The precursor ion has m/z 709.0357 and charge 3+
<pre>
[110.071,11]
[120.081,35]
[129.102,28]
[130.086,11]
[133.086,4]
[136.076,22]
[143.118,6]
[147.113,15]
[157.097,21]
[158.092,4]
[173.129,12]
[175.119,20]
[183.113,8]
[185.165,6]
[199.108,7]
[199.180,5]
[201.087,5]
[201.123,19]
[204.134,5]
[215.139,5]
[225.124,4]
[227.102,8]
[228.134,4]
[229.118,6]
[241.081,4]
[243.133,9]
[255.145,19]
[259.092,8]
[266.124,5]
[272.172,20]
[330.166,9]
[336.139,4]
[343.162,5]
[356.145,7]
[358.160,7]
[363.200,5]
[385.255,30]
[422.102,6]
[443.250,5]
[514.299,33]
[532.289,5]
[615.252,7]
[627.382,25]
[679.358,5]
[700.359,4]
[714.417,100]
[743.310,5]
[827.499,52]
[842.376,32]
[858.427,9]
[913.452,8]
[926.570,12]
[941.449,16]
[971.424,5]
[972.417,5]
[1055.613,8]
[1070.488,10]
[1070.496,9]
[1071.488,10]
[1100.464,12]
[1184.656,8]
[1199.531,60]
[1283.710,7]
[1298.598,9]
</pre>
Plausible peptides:
- VGADSFHQVEEVLSLELPR (0.99)
Mods: none; Calculated monoisotopic mass: 2124.0851 Da; Precursor error: +0.1 ppm; Share of listed intensity explained: 79%; Observed mass: 2124.085 Da; Order not fixed by the main ion series: V1-G2, S5-Q8
Peak labels:
110.07 imm H
120.08 imm F
129.10 a_2
157.10 b_2
158.09 y_1-NH3
173.13 LS-CO internal
175.12 y_1
183.11 LS-H2O internal
201.12 LS internal
215.14 LE-CO internal
225.12 LE-H2O internal
228.13 b_3
229.12 VE internal
241.08 EE-H2O internal
243.13 LE internal
255.15 y_2-NH3
259.09 EE internal
266.12 HQ internal
272.17 y_2
330.17 SLE internal
343.16 b_4
358.16 VEE internal
385.26 y_3
443.25 LSLE internal
514.30 y_4
627.38 y_5
714.42 y_6
827.50 y_7
842.38 b_8
913.45 a_9
926.57 y_8
941.45 b_9
1055.61 y_9
1070.49 b_10
1071.49 b_10 M+1
1184.66 y_10
1199.53 b_11
1283.71 y_11
1298.60 b_12

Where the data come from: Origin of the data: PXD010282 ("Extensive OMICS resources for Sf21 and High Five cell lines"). Species listed for the study: Spodoptera frugiperda and Trichoplusia ni. Recorded for this sample: strain: Sf21; material: cells; extract: tryptic peptides, high pH reversed-phase prefractionated; method: MaxQuant Andromeda peak list, HCD FTMS. Protease: trypsin. Fragment peaks have been charge-reduced to 1+ wherever their charge could be determined.